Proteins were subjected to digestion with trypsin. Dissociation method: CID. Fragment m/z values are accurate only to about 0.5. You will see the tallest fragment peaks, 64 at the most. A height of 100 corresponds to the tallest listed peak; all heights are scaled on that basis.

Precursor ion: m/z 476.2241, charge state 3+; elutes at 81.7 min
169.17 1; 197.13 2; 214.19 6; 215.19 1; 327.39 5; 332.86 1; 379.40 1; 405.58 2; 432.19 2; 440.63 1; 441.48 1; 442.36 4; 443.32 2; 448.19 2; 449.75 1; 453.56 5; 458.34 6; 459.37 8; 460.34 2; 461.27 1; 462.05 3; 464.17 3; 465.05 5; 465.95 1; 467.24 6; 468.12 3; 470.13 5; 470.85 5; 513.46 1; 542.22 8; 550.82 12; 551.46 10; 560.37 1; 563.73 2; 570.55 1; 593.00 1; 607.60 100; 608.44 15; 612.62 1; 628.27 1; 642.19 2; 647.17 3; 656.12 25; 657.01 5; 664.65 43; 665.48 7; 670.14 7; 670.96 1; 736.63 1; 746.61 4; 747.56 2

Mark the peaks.
y5 746.61; y6++ 442.36; y8++ 550.82; y9++ 607.60; y10++ 664.65; b2 214.19; b3 327.39; b2-NH3 197.13; a4 459.37; y5 iso1 747.56

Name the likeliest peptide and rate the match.
VNLC(cam)GHWYYSK
Reliability: 99%

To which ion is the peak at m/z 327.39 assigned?
The peak at m/z 327.39 is assigned to b3, which represents the first 3 residues (VNL), charge 1+.